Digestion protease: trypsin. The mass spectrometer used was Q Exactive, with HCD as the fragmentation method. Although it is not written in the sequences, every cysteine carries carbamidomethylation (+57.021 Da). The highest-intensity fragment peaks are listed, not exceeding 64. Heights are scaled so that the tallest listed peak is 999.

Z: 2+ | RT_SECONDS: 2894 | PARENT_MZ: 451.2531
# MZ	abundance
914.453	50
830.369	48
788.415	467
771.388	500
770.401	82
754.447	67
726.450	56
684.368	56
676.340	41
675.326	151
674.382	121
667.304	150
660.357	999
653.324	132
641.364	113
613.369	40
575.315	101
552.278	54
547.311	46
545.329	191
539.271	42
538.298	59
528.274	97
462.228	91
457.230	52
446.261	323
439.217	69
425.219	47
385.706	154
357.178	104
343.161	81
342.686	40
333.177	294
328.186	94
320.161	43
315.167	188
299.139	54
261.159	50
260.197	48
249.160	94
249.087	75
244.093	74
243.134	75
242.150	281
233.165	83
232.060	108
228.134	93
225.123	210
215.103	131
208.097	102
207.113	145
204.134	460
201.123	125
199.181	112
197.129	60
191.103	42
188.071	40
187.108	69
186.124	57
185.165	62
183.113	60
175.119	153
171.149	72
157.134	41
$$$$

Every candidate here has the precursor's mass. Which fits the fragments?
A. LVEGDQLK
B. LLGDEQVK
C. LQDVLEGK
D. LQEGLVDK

C (LQDVLEGK). Matched b and y ions stand at 2 for A, 3 for B, 8 for C and 3 for D.

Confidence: 99%
Peak labels: 660.357 = y6, 771.388 = y7-17, 788.415 = y7, 204.134 = y2, 446.261 = y4, 333.177 = y3, 242.150 = b2, 225.123 = b2-17, 545.329 = y5, 315.167 = y3-18, 385.706 = y7-18^2, 215.103 = internal DV, 357.178 = b3, 328.186 = internal DVL, 770.401 = y7-18, 343.161 = internal QDV, 243.134 = internal LE, 244.093 = internal QD, 187.108 = y2-17, 439.217 = b4-17, 186.124 = y2-18, 457.230 = internal DVLE